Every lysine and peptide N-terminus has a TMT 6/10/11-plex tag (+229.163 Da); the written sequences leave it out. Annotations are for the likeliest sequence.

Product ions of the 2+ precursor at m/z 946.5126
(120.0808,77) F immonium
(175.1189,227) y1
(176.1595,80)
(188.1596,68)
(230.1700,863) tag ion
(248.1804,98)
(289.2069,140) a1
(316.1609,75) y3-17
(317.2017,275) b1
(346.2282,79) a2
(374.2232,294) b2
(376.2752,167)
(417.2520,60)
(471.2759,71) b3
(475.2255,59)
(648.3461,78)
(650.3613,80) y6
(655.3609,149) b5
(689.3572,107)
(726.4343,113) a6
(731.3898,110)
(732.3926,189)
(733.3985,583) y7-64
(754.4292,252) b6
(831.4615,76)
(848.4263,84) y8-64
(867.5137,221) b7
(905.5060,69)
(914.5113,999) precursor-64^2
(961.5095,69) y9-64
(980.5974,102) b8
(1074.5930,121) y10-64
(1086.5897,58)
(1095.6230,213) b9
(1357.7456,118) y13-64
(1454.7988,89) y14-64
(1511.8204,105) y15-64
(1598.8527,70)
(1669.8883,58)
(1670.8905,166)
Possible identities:
  SGPPSVLIDM[Oxidation]FGISAR	99%
Mods: oxidation on M10; Theoretical neutral mass: 1891.0076 Da; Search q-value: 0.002; Protein match: transketolase (Tkt, Q9VHN7); Precursor neutral mass: 1891.011 Da

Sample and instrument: The sample originates from Drosophila melanogaster. Conditions of this sample: run type: fraction series; strain: w1118; material: thorax (skeletal muscle), male; mixed conditions: age 1 week and 8 weeks; fraction: 11. Proteins were digested with trypsin. Instrument and fragmentation method: Orbitrap Fusion, HCD.